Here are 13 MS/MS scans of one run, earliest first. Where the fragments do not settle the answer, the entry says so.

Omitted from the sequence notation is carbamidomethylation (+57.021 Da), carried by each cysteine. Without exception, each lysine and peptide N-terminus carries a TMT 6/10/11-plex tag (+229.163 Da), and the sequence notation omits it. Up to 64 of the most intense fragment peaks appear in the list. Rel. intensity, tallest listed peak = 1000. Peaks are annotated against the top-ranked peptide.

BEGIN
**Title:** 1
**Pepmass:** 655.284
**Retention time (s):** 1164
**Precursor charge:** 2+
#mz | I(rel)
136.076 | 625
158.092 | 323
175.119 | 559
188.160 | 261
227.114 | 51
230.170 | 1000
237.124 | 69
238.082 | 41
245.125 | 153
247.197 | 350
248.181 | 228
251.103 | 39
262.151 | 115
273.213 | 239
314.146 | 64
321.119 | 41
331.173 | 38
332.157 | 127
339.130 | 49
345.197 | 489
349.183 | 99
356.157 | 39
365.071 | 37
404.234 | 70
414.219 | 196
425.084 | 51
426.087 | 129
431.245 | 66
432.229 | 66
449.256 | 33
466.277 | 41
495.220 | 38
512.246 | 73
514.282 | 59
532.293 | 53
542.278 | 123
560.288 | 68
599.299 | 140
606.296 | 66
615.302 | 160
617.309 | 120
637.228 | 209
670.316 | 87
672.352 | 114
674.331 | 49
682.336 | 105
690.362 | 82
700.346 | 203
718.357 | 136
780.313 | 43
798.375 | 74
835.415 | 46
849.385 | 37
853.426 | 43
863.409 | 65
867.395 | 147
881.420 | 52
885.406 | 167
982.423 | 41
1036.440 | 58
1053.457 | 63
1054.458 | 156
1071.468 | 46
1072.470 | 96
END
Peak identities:
175.119  y1
262.151  y2
349.183  y3
512.246  y4
670.316  y6
798.375  y7
345.197  b1
158.092  y1-NH3
245.125  y2-NH3
331.173  y3-H2O
332.157  y3-NH3
495.220  y4-NH3
867.395  y8-H3PO4
414.219  b2-H3PO4
542.278  b3-H3PO4
599.299  b4-H3PO4
700.346  b5-H3PO4
780.313  b5-H2O
863.409  b6-H3PO4
606.296  precursor-H3PO4++
251.103  internal YS
136.076  immonium Y
230.170  intact tag
Match: DS[+79.9663]QGTYSSR, 95%
Calculated mass: 1308.5550 Da; Protein match: 182 kDa tankyrase-1-binding protein (TNKS1BP1, Q9C0C2); Residues: 850-858; Taxon: Homo sapiens

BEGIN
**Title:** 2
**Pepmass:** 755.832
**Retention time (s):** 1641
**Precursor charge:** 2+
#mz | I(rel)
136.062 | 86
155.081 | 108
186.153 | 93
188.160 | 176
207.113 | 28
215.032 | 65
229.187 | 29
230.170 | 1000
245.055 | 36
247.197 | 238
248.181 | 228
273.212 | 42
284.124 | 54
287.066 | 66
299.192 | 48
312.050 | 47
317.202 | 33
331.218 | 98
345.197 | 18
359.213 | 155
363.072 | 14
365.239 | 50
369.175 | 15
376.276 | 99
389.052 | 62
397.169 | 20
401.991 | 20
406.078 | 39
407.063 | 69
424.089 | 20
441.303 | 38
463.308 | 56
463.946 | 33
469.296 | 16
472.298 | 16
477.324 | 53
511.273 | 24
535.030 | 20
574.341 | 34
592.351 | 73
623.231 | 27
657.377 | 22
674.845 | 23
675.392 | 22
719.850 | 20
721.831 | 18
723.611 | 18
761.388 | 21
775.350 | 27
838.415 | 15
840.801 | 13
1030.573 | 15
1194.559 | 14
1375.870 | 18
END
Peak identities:
376.276  y1
463.308  y2
592.351  y3
838.415  y5
359.213  b1
574.341  y3-H2O
331.218  a1
230.170  intact tag
Match: EM[+15.9949]S[+79.9663]MDESK, 75% / EMS[+79.9663]M[+15.9949]DESK, 15%
Protein match: Leiomodin-1 (LMOD1, P29536); Residues: 83-90; Taxon: Homo sapiens

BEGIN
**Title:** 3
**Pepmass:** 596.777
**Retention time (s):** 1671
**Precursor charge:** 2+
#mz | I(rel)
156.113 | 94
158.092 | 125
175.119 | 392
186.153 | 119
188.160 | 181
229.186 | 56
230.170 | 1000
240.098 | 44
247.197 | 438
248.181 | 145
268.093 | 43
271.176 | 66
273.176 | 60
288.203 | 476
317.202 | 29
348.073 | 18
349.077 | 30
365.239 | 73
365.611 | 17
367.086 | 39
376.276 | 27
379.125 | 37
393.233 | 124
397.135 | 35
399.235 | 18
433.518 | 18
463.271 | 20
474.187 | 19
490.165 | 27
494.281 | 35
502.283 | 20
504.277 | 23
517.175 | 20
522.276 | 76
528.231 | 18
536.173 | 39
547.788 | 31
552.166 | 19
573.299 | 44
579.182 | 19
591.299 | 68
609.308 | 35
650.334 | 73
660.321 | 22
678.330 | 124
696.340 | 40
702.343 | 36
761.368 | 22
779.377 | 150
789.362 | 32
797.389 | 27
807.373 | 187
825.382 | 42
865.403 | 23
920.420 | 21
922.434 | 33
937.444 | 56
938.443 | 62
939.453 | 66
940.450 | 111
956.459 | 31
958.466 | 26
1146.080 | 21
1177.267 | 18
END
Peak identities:
175.119  y1
288.203  y2
504.277  y4
393.233  b1
522.276  b2
158.092  y1-NH3
271.176  y2-NH3
399.235  y3-H2O
573.299  y5-H3PO4
702.343  y6-H3PO4
591.299  b3-H3PO4
678.330  b4-H3PO4
807.373  b5-H3PO4
365.239  a1
494.281  a2
547.788  precursor-H3PO4++
230.170  intact tag
Match: YES[+79.9663]SEIR, 75% / YESS[+79.9663]EIR, 25%
Protein match: Protein disulfide isomerase CRELD2 (CRELD2, Q6UXH1); Residues: 68-74; Taxon: Homo sapiens

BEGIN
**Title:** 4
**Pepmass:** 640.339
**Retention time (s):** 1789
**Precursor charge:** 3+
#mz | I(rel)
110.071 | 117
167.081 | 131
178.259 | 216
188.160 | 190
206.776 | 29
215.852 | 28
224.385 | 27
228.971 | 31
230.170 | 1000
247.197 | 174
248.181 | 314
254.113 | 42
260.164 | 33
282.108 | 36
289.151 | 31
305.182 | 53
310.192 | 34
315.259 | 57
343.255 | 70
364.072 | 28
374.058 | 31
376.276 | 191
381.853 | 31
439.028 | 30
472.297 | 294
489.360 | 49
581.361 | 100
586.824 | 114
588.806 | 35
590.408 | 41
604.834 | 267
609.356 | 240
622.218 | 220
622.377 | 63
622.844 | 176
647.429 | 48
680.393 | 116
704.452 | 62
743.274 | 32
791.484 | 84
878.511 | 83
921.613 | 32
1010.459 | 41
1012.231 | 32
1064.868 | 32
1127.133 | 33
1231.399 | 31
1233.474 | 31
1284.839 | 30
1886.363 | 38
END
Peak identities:
376.276  y1
489.360  y2
590.408  y3
647.429  y4
704.452  y5
791.484  y6
878.511  y7
343.255  b1
472.297  b2
609.356  b3
305.182  b3++
680.393  b4
315.259  a1
581.361  a3
110.071  immonium H
230.170  intact tag
Match: IEHAPS[+79.9663]PSSGGTLK, 98%
Calculated mass: 1917.9967 Da; Protein match: Cyclin-dependent kinase 13 (CDK13, Q14004); Residues: 520-533; Taxon: Homo sapiens

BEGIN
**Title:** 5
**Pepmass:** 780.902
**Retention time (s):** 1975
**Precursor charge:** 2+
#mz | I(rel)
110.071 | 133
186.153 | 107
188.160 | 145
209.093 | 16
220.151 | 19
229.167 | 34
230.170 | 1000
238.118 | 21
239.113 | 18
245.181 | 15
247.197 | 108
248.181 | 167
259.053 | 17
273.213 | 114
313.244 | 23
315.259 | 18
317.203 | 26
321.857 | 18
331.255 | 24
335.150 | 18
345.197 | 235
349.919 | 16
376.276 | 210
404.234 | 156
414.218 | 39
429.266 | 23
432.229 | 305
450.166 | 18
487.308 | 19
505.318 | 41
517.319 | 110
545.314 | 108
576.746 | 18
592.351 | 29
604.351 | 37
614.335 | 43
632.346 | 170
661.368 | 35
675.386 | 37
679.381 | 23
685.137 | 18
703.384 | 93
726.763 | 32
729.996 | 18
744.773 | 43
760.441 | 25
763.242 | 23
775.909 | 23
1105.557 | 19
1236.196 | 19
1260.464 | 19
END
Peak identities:
376.276  y1
505.318  y2
592.351  y3
345.197  b1
432.229  b2
545.314  b3
632.346  b4
703.384  b5
487.308  y2-H2O
661.368  y4-H3PO4
760.441  y5-H3PO4
414.218  b2-H2O
614.335  b4-H2O
317.203  a1
404.234  a2
517.319  a3
604.351  a4
675.386  a5
230.170  intact tag
Match: DSISAVS[+79.9663]SEK, 95%
Calculated mass: 1559.7850 Da; Protein match: Microtubule-associated protein 1B (MAP1B, P46821); Residues: 1241-1250; Taxon: Homo sapiens

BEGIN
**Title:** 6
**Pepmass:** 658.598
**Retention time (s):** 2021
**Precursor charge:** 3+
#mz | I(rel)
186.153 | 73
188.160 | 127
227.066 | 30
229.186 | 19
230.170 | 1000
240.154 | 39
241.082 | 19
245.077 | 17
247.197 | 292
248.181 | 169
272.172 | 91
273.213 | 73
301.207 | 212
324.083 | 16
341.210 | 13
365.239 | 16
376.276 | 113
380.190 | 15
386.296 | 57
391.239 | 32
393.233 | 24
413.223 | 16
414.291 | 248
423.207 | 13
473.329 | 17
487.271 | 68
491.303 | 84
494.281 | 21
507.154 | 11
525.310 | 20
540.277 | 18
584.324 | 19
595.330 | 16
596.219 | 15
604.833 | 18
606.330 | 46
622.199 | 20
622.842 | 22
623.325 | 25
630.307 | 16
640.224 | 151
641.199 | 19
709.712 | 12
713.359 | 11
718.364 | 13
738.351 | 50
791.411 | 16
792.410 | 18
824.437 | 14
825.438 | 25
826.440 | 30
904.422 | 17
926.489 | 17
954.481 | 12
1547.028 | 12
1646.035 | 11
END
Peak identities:
272.172  y2
393.233  b1
494.281  b2
623.325  b3
738.351  b4
713.359  y6-H3PO4
365.239  a1
595.330  a3
230.170  intact tag
Match: YTEDM[+15.9949]T[+79.9663]PTEQT[+79.9663]PR, 75% / YTEDM[+15.9949]T[+79.9663]PT[+79.9663]EQTPR, 10%
Protein match: Prickle-like protein 2 (PRICKLE2, Q7Z3G6); Residues: 529-541; Taxon: Homo sapiens

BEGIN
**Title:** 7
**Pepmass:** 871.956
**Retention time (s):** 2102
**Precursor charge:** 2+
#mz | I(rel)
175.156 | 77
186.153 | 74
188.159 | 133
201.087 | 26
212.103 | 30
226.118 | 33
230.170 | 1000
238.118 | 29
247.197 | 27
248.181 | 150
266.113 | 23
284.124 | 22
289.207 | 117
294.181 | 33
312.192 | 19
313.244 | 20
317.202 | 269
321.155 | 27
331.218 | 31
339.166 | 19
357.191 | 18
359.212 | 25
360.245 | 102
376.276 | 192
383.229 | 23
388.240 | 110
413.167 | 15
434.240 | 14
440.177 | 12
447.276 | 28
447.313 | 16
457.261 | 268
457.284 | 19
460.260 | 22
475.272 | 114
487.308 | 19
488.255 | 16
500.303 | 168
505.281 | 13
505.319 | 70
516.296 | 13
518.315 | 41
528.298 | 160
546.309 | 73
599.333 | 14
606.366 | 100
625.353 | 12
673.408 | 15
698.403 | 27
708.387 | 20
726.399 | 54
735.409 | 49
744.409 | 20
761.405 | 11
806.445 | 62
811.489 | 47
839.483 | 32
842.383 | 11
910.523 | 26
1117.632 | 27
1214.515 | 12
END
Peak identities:
376.276  y1
505.319  y2
606.366  y3
735.409  y4
806.445  y5
317.202  b1
388.240  b2
475.272  b3
546.309  b4
487.308  y2-H2O
457.261  b3-H2O
528.298  b4-H2O
625.353  b5-H2O
726.399  b6-H3PO4
839.483  b7-H3PO4
910.523  b8-H3PO4
289.207  a1
360.245  a2
447.276  a3
518.315  a4
201.087  internal AE
230.170  intact tag
Match: SASAPT[+79.9663]LAETEK, 60% / SAS[+79.9663]APTLAETEK, 40%
Protein match: Isoform 2 of Liprin-beta-1 (PPFIBP1, Q86W92-2); Residues: 532-543; Taxon: Homo sapiens

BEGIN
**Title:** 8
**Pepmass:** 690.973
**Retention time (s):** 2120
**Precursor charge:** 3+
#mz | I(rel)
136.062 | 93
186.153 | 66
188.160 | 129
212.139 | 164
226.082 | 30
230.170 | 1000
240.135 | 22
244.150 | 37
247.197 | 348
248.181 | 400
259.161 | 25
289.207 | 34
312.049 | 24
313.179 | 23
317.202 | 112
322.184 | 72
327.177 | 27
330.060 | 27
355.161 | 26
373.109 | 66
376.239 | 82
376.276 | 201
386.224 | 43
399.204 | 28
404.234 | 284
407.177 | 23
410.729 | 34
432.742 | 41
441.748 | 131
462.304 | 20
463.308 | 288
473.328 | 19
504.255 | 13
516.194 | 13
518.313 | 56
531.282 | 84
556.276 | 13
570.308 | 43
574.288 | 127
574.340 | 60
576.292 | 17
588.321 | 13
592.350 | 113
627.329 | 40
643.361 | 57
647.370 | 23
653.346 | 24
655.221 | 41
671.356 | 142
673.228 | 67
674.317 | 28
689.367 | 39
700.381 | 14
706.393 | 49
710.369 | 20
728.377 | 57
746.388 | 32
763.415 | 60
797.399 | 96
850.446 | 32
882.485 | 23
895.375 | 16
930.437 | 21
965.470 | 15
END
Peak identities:
376.276  y1
463.308  y2
592.350  y3
706.393  y4
763.415  y5
850.446  y6
965.470  y7
317.202  b1
404.234  b2
588.321  b4
574.340  y3-H2O
689.367  y4-NH3
746.388  y5-NH3
574.288  y9-H3PO4++
386.224  b2-H2O
570.308  b4-H2O
671.356  b5-H3PO4
728.377  b6-H3PO4
895.375  b7-H3PO4
289.207  a1
376.239  a2
230.170  intact tag
Match: SSPST[+79.9663]GS[+79.9663]LDSGNESK, 75% / SSPS[+79.9663]TGS[+79.9663]LDSGNESK, 20%
Protein match: Arf-GAP with coiled-coil, ANK repeat and PH domain-containing protein 2 (ACAP2, Q15057); Residues: 378-392; Taxon: Homo sapiens

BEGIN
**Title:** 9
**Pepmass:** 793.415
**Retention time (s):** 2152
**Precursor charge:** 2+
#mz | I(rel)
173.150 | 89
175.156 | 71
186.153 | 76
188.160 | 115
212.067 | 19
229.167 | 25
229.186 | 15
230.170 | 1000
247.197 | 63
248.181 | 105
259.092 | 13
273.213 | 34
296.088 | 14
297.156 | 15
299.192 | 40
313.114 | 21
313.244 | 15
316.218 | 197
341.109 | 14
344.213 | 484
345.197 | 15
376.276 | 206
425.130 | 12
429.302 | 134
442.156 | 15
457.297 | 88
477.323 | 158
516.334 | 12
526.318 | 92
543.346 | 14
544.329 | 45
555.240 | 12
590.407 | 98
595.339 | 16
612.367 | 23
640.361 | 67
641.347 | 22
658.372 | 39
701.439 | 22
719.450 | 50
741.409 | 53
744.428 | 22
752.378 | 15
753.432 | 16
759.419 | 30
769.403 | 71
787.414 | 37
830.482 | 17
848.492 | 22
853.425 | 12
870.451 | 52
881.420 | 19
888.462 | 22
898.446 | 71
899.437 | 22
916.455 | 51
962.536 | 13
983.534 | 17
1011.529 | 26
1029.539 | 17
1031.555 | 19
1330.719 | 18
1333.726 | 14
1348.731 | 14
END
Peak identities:
376.276  y1
477.323  y2
590.407  y3
719.450  y4
848.492  y5
962.536  y6
344.213  b1
457.297  b2
701.439  y4-H2O
830.482  y5-H2O
1031.555  y7-H3PO4
526.318  b3-H3PO4
640.361  b4-H3PO4
769.403  b5-H3PO4
898.446  b6-H3PO4
1011.529  b7-H3PO4
316.218  a1
429.302  a2
744.428  precursor-H3PO4++
259.092  internal EE
230.170  intact tag
Match: NLS[+79.9663]NEELTK, 99%
Calculated mass: 1584.8166 Da; Protein match: F-BAR domain only protein 2 (FCHO2, Q0JRZ9); Residues: 401-409; Taxon: Homo sapiens

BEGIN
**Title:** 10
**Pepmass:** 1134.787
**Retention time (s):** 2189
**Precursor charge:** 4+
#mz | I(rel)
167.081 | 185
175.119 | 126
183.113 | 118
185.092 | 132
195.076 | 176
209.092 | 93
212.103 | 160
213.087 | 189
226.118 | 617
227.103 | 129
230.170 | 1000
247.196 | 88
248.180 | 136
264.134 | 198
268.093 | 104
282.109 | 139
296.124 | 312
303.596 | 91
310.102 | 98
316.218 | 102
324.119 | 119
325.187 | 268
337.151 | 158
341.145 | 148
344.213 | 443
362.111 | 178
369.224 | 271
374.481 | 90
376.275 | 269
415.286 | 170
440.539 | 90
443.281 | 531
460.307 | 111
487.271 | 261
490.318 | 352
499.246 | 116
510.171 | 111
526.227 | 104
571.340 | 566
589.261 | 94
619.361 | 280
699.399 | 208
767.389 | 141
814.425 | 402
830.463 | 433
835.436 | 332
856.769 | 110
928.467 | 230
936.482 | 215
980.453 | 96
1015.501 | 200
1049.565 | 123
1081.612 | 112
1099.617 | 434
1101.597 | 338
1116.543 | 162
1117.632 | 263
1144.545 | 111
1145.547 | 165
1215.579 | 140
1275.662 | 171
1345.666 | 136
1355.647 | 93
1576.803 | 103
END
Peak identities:
376.275  y1
490.318  y2
619.361  y3
835.436  y5
936.482  y6
1049.565  y7
1275.662  y9
344.213  b1
443.281  b2
571.340  b3
699.399  b4
814.425  b5
928.467  b6
1015.501  b7
1144.545  b8
1215.579  b9
1355.647  b11-H2O
316.218  a1
415.286  a2
1116.543  a8
325.187  internal PQV
362.111  internal PPS[+79.9663]
230.170  intact tag
Match: NVQQDNSEAGTQPQVQTDAQQTSQSPPS[+79.9663]PELTSEENK, 35% / NVQQDNSEAGTQPQVQTDAQQTSQS[+79.9663]PPSPELTSEENK, 30% / NVQQDNSEAGT[+79.9663]QPQVQTDAQQTSQSPPSPELTSEENK, 10% / NVQQDNSEAGTQPQVQTDAQQTS[+79.9663]QSPPSPELTSEENK, 5% / other, 20%

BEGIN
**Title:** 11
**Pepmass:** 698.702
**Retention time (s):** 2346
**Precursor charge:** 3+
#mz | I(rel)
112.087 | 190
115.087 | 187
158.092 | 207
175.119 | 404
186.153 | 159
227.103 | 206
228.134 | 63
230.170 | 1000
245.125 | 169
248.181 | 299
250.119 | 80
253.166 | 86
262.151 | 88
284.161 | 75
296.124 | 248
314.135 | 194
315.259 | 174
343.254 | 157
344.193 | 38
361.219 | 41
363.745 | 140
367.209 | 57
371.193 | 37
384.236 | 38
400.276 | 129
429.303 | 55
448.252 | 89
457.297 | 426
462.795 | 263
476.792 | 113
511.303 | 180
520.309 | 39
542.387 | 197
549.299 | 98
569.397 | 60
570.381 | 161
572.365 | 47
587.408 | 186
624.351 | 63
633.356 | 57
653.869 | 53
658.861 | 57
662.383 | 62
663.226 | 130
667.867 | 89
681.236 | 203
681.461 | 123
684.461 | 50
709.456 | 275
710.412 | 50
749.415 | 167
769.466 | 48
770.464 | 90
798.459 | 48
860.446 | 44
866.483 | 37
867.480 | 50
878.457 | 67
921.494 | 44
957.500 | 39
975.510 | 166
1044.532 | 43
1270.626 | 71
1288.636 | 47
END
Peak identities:
175.119  y1
262.151  y2
361.219  y3
448.252  y4
549.299  y5
662.383  y6
749.415  y7
878.457  y8
975.510  y9
343.254  b1
400.276  b2
457.297  b3
570.381  b4
363.745  b5++
476.792  b7++
158.092  y1-NH3
245.125  y2-NH3
344.193  y3-NH3
860.446  y8-H2O
957.500  y9-H2O
1044.532  y10-H3PO4
1270.626  y12-H3PO4
709.456  b5-NH3
511.303  b8-H3PO4++
624.351  b10-H3PO4++
667.867  b11-H3PO4++
315.259  a1
429.303  a3
542.387  a4
227.103  internal PE
228.134  internal GGL
296.124  internal PES-H2O
314.135  internal PES
384.236  internal GGLR
112.087  immonium R-NH3
230.170  intact tag
Match: LGGLRPES[+79.9663]PESLTSVSR, 99%
Calculated mass: 2093.0721 Da; Protein match: Coiled-coil domain-containing protein 86 (CCDC86, Q9H6F5); Residues: 11-27; Taxon: Homo sapiens

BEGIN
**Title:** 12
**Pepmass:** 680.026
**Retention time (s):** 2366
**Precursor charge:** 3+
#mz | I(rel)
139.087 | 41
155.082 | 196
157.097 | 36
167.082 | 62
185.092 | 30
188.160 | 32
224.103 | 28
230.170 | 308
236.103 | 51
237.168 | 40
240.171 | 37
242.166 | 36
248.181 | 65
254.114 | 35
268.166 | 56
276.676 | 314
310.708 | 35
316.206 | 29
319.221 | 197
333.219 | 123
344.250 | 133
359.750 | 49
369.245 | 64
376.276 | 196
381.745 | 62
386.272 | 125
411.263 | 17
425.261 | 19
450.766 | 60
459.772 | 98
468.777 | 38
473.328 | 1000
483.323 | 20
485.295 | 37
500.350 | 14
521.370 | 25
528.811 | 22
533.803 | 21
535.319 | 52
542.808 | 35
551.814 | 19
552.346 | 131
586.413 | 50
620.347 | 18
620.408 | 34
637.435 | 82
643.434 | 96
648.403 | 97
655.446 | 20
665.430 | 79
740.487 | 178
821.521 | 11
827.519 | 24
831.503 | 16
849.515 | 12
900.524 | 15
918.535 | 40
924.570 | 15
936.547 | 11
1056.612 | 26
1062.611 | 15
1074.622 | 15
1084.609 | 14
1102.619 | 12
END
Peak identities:
376.276  y1
473.328  y2
237.168  y2++
586.413  y3
643.434  y4
740.487  y5
827.519  y6
924.570  y7
386.272  b1
483.323  b2
242.166  b2++
552.346  b3-H3PO4
276.676  b3-H3PO4++
665.430  b4-H3PO4
333.219  b4-H3PO4++
381.745  b5-H3PO4++
849.515  b6-H3PO4
425.261  b6-H3PO4++
155.082  internal PG
157.097  internal PS-CO
167.082  internal PS-H2O
185.092  internal PS
268.166  internal PGL
230.170  intact tag
Match: RPS[+79.9663]LPSS[+79.9663]PSPGLPK, 60% / RPS[+79.9663]LPSSPS[+79.9663]PGLPK, 40%
Protein match: Transforming growth factor beta-1-induced transcript 1 protein (TGFB1I1, O43294); Residues: 135-148; Taxon: Homo sapiens

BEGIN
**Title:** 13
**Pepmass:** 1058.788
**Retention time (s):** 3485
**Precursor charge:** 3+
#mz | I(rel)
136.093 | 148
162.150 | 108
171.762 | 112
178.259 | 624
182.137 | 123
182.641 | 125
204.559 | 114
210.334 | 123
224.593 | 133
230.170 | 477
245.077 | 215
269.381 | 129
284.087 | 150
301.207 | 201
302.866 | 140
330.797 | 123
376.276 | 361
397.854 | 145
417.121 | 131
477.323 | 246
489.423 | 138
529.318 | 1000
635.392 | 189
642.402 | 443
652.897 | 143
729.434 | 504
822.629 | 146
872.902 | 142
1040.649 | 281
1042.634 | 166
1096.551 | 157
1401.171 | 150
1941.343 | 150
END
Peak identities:
376.276  y1
477.323  y2
635.392  y4
301.207  b1
529.318  b3
642.402  b4
729.434  b5
1096.551  b8
245.077  internal ED
230.170  intact tag
Match: ALDISLS[+79.9663]SGEEDEGDEEDS[+79.9663]TAGTTK, 25% / ALDISLS[+79.9663]SGEEDEGDEEDST[+79.9663]AGTTK, 20% / ALDISLSS[+79.9663]GEEDEGDEEDS[+79.9663]TAGTTK, 15% / ALDISLSS[+79.9663]GEEDEGDEEDST[+79.9663]AGTTK, 10% / other, 30%

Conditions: The analysed material came from Homo sapiens. Recorded for this sample: strain: SGBS; material: preadipocyte cells; extract: TiO2-enriched phosphopeptides; multiplexed conditions: control and GPR146 knockdown, 3 replicates each. Proteolysis: trypsin. The mass spectrometer used was Orbitrap Fusion Lumos, with HCD as the fragmentation method.